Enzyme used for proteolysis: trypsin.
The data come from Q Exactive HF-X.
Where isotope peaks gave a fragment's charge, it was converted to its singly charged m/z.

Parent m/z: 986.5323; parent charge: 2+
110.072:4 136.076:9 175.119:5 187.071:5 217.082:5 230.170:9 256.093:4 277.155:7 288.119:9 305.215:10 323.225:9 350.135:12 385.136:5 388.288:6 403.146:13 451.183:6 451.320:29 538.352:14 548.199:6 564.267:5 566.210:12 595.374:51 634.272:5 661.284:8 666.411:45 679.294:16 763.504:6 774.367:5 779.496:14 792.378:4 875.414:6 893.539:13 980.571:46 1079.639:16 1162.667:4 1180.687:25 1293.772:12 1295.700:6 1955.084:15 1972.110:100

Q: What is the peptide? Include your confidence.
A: DTGEYLLTVSNLAGSK(tmtpro) [near certain]

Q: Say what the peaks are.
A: 595.374 = y3 | 980.571 = y7 | 666.411 = y4 | 451.320 = y1 | 1180.687 = y9 | 1079.639 = y8 | 679.294 = b6 | 779.496 = y5 | 538.352 = y2 | 893.539 = y6 | 403.146 = b4 | 566.210 = b5 | 350.135 = internal GEY | 1293.772 = y10 | 305.215 = whole tag | 288.119 = internal TGE | 136.076 = imm(Y) | 661.284 = b6-H2O | 277.155 = internal YL | 451.183 = internal TGEY | 875.414 = b8-H2O | 548.199 = b5-H2O | 187.071 = internal GE | 217.082 = b2 | 774.367 = b7-H2O | 385.136 = b4-H2O | 1162.667 = y9-H2O | 792.378 = b7 | 256.093 = b3-H2O

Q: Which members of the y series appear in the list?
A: y1, y2, y3, y4, y5, y6, y7, y8, y9 and y10.

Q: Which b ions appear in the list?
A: b2, b4, b5, b6 and b7.

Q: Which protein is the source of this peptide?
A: Titin (TTN, A0A9F5I8Y1), residues 16872 to 16887.